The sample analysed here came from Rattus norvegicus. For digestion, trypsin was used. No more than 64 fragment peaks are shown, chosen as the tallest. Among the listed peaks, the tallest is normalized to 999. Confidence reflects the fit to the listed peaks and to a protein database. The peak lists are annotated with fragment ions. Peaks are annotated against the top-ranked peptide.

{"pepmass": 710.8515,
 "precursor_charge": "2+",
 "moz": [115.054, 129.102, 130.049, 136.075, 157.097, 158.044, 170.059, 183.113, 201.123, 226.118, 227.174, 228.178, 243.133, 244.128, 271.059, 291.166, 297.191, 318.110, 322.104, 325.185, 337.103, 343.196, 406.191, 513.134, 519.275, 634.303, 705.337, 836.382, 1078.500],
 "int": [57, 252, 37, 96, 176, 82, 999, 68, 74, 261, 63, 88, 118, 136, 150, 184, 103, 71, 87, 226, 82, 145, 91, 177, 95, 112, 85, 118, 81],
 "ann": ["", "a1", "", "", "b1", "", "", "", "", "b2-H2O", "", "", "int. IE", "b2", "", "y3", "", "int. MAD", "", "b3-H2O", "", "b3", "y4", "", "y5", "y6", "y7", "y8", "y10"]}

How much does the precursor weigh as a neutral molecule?
From (m/z − 1.00728) × 2 we get 1419.688 Da.

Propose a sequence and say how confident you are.
  (carb)-LSVIEMADLDGSK, very likely

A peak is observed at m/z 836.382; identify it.
That peak, m/z 836.382, is y8: the last 8 residues (MADLDGSK), charge 1+.

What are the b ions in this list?
b1, b2 and b3.